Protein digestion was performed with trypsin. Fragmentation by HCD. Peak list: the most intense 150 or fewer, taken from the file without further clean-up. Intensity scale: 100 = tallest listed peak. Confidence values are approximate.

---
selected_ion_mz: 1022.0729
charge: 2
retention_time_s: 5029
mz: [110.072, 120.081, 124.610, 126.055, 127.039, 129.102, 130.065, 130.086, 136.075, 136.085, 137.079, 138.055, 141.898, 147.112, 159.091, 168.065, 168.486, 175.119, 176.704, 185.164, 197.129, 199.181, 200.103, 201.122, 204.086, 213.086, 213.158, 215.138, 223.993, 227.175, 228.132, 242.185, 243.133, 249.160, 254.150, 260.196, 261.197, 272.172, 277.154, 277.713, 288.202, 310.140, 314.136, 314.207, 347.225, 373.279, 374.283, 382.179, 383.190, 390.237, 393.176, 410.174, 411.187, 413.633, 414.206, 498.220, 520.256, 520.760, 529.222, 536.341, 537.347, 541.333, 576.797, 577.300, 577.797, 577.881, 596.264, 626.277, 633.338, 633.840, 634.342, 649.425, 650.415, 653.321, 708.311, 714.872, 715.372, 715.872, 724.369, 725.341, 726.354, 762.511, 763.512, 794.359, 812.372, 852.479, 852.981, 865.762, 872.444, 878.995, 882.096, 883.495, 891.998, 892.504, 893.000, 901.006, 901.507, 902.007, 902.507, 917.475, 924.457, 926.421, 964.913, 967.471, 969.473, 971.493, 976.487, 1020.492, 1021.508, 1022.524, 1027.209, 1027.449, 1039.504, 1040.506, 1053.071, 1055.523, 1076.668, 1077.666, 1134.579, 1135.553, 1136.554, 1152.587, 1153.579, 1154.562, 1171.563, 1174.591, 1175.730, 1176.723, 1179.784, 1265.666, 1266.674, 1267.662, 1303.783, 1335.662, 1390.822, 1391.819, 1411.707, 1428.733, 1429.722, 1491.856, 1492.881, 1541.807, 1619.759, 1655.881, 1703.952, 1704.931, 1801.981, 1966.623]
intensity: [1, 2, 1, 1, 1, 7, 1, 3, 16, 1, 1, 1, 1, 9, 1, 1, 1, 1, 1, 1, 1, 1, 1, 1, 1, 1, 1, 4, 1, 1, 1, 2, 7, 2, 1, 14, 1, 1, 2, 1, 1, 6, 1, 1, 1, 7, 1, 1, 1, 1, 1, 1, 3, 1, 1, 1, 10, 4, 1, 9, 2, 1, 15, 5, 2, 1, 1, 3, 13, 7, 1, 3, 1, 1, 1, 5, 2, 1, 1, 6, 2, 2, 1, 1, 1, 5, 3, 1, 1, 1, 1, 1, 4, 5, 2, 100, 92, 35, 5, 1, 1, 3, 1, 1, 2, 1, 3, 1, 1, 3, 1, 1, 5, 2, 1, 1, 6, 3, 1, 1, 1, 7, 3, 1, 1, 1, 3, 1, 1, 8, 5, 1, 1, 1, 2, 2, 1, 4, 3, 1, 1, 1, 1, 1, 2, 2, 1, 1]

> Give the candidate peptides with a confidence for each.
{"LEPPDTSQVSNLLLYILK": 0.99}

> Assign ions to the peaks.
129.102 y1-H2O; 130.086 y1-NH3; 136.075 imm Y; 137.079 imm Y isotope; 147.112 y1; 199.181 internal LL-CO; 213.086 internal PD; 215.138 a2; 227.175 internal LL; 228.132 internal QV; 242.185 y2-H2O; 243.133 b2; 249.160 internal LY-CO; 260.196 y2; 261.197 y2 isotope; 277.154 internal LY; 310.140 internal PPD; 314.136 internal PDT; 373.279 y3; 374.283 y3 isotope; 390.237 internal LLY; 411.187 internal PPDT; 498.220 internal PPDTS; 529.222 internal PDTSQ; 536.341 y4; 537.347 y4 isotope; 626.277 internal PPDTSQ; 649.425 y5; 762.511 y6; 763.512 y6 isotope; 852.479 y15++; 852.981 y15++ isotope; 891.998 y16-H2O++; 892.504 y16-H2O++ isotope; 893.000 y16-H2O++ 2nd isotope; 901.006 y16++; 901.507 y16++ isotope; 902.007 y16++ 2nd isotope; 902.507 y16++ 3rd isotope; 967.471 b9; 1076.668 y9; 1077.666 y9 isotope; 1175.730 y10; 1176.723 y10 isotope; 1303.783 y11; 1390.822 y12; 1391.819 y12 isotope; 1703.952 y15

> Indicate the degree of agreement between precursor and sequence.
The calculated m/z comes out at 1022.0723, for an error of +0.6 ppm.

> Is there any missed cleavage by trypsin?
Missed cleavages: none.